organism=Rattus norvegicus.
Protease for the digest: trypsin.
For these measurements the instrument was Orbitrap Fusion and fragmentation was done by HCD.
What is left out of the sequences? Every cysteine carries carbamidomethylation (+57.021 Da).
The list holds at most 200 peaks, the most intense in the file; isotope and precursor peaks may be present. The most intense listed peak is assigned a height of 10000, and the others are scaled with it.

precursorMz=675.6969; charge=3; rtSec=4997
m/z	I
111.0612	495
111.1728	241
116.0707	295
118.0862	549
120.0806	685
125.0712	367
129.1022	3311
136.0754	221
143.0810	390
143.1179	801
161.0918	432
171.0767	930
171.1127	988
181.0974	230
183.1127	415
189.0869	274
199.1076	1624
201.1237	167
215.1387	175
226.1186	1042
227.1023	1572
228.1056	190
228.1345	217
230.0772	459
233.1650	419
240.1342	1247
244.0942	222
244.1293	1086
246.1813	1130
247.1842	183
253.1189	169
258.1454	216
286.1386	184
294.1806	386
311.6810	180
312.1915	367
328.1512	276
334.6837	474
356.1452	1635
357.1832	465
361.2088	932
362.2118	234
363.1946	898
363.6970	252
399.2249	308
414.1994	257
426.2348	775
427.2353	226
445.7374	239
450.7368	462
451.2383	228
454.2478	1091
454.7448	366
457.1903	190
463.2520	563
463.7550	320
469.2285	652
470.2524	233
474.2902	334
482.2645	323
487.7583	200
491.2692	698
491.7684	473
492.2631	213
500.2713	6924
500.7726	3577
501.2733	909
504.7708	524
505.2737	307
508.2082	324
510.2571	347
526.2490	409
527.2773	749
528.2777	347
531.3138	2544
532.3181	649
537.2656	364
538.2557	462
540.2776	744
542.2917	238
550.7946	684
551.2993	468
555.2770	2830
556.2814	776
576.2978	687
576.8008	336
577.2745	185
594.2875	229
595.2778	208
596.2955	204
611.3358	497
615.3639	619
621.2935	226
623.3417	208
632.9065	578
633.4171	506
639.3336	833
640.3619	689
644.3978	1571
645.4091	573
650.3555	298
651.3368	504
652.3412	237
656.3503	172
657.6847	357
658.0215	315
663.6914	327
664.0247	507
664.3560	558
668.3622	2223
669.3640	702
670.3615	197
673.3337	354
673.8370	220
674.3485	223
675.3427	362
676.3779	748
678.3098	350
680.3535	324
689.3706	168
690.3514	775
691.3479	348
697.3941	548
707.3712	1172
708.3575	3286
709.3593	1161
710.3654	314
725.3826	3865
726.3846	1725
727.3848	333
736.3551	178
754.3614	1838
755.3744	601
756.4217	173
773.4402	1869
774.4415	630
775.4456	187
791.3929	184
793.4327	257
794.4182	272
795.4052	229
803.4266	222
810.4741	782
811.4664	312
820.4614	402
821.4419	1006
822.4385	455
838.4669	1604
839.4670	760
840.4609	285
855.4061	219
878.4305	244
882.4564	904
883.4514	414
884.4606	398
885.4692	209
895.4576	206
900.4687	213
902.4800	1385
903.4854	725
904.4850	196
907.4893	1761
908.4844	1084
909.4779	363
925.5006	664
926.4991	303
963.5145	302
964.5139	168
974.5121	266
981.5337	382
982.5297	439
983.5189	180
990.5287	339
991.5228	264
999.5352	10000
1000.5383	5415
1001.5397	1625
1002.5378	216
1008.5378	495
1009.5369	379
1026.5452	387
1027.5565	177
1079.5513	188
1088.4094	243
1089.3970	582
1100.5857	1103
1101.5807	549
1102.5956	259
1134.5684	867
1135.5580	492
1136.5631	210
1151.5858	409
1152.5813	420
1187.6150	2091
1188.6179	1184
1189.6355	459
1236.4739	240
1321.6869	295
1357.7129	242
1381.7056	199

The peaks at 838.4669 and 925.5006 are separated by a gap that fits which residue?
gap=87.0337; residue=serine (S); residue mass=87.0320

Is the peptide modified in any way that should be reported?
No.

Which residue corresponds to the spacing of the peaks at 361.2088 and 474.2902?
Measured gap 113.0814 versus residue mass 113.0841: a match to leucine or isoleucine (L/I).

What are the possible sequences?
PTLNELGISTPEELGLDKV
Estimated probability: 99%

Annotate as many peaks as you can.
y1+ +V 118.0862, y2+ +K 246.1813, y3+ +D 361.2088, y4+ +L 474.2902, y5+ +G 531.3138, y6+ +L 644.3978, y7+ +E 773.4402, y8+ +E 902.4800, y9+ +P 999.5352, y9++ 500.2713, y10+ +T 1100.5857, y10++ 550.7946, y11+ +S 1187.6150, y13+ +GI 1357.7129, b2+ +PT 199.1076, b3+ +L 312.1915, b4+ +N 426.2348, b5+ +E 555.2770, b6+ +L 668.3622, b7+ +G 725.3826, b8+ +I 838.4669, b9+ +S 925.5006, b10+ +T 1026.5452, y9-H2O+ 981.5337, y9-H2O++ 491.2692, b2-H2O+ 181.0974, b3-H2O+ 294.1806, b5-H2O+ 537.2656, b5-NH3+ 538.2557, b6-H2O+ 650.3555, b6-NH3+ 651.3368, b7-H2O+ 707.3712, b7-NH3+ 708.3575, b8-H2O+ 820.4614, b8-NH3+ 821.4419, b9-H2O+ 907.4893, b10-H2O+ 1008.5378, a2+ 171.1127, a6+ 640.3619, a8+ 810.4741, internal ST-CO 161.0918, internal ST-H2O 171.0767, internal IS-H2O 183.1127, internal ST 189.0869, internal IS 201.1237, internal TL 215.1387, internal PE 227.1023, internal LN 228.1345, internal GIS-H2O 240.1342, internal NE 244.0942, internal DK 244.1293, internal GIS 258.1454, internal STP 286.1386, internal TPE 328.1512, internal PEE 356.1452, internal ISTP 399.2249, internal NELG 414.1994, internal TPEE 457.1903, internal PEEL 469.2285, internal PEELG 526.2490, internal PEELGL 639.3336, internal PE isotope 228.1056, y2+ isotope 247.1842, y3+ isotope 362.2118, b4+ isotope 427.2353, y9-H2O++ isotope 491.7684, y9++ isotope 500.7726, y9++ 2nd isotope 501.2733, y5+ isotope 532.3181, y10++ isotope 551.2993, b5+ isotope 556.2814, b6-NH3+ isotope 652.3412, b6+ isotope 669.3640, b6+ 2nd isotope 670.3615, b7-NH3+ isotope 709.3593, b7-NH3+ 2nd isotope 710.3654, b7+ isotope 726.3846, b7+ 2nd isotope 727.3848, y7+ isotope 774.4415, y7+ 2nd isotope 775.4456, b8-NH3+ isotope 822.4385, b8+ isotope 839.4670, y8+ isotope 903.4854, y8+ 2nd isotope 904.4850, b9-H2O+ isotope 908.4844, b9+ isotope 926.4991, y9-H2O+ isotope 982.5297, y9+ isotope 1000.5383, y9+ 2nd isotope 1001.5397, y9+ 3rd isotope 1002.5378, b10-H2O+ isotope 1009.5369, b10+ isotope 1027.5565, y10+ isotope 1101.5807, y11+ isotope 1188.6179

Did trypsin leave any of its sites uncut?
n = 1; after K18.

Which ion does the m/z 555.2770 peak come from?
m/z 555.2770 is identified as b5+, representing the first 5 residues (PTLNE), charge 1+.

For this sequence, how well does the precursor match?
theoretical_mz=675.6965; error=+0.6 ppm.

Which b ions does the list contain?
b2, b3, b4, b5, b6, b7, b8, b9 and b10.